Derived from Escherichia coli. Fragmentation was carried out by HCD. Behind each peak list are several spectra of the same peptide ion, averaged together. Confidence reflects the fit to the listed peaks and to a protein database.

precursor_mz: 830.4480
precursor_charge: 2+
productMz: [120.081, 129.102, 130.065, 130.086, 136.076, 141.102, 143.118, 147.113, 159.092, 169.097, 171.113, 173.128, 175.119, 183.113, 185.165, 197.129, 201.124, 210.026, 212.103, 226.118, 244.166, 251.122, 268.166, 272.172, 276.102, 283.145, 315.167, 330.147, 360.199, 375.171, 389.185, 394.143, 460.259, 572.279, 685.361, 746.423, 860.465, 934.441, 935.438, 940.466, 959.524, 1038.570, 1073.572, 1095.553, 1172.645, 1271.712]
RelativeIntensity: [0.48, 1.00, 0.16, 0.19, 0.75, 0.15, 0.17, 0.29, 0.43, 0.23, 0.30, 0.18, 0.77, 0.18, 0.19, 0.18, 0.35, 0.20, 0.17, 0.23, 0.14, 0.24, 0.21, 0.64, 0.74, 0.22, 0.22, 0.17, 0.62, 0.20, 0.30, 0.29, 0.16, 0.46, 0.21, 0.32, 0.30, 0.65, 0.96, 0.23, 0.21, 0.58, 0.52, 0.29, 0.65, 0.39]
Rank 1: AGM[+15.9949]IVVNVNPLYTPR, probability 99%
Modifications: oxidation on M3; Theoretical neutral mass: 1658.8814 Da; Share of listed intensity explained: 39%; Bonds covered: 9 of 14; From protein: Long-chain-fatty-acid--CoA ligase (fadD, P69451); Taxon: Escherichia coli; Residues the ladder does not order: A1-M3, P10-T13
Fragment annotation: 136.076 Imm-Y, 175.119 y1, 212.103 b3-CH4SO, 272.172 y2, 276.102 b3, 360.199 int M[+15.9949]IV, 389.185 b4, 746.423 y6, 860.465 y7, 959.524 y8, 1073.572 y9, 1172.645 y10, 1271.712 y11